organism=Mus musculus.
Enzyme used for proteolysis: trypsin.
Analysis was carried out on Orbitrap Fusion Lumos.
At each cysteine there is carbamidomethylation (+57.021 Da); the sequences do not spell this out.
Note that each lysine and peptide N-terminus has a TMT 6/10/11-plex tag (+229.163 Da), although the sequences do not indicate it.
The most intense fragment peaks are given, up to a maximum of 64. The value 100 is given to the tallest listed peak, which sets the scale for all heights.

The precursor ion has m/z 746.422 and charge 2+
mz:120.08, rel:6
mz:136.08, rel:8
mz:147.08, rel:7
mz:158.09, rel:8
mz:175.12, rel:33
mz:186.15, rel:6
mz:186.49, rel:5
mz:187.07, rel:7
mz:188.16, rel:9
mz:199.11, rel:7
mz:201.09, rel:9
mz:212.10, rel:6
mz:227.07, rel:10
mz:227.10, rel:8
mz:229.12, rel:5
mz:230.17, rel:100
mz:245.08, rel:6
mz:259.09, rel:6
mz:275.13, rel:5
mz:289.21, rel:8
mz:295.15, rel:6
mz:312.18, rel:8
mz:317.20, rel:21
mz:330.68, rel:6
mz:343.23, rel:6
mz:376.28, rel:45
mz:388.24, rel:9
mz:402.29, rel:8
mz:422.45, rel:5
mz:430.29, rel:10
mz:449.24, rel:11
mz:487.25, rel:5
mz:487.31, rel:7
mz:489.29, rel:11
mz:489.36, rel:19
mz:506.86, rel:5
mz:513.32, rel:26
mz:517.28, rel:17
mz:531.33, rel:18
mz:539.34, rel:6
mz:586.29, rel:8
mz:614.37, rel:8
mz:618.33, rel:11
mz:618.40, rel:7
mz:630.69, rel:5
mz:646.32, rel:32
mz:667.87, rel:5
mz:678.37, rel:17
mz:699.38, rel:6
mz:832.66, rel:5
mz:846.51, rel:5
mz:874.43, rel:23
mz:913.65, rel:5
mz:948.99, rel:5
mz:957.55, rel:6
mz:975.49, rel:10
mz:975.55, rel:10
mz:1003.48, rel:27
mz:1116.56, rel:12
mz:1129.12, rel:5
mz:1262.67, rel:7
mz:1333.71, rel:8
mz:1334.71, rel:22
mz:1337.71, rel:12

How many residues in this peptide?
The peptide has 9 residues.

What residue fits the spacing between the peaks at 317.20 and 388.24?
They sit 71.04 apart, and that matches alanine (A) (residue mass 71.04).

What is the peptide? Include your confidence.
SAEEVEEIK
Estimated probability: 99%

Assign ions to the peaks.
* 230.17 = intact tag
* 289.21 = a1
* 317.20 = b1
* 376.28 = y1
* 388.24 = b2
* 489.29 = a3
* 489.36 = y2
* 517.28 = b3
* 618.33 = a4
* 618.40 = y3
* 646.32 = b4
* 846.51 = y5
* 874.43 = b6
* 957.55 = y6-H2O
* 975.49 = a7
* 975.55 = y6
* 1003.48 = b7
* 1116.56 = b8
Probable co-eluting peptide: SLTM(ox)VEDNEDDDEDGEELLHHHR, charge 4, m/z 745.84; its peaks: y1 175.12, y2 312.18, b2 430.29, y3 449.24, b3 531.33, y4 586.29, b4 678.37, y5 699.38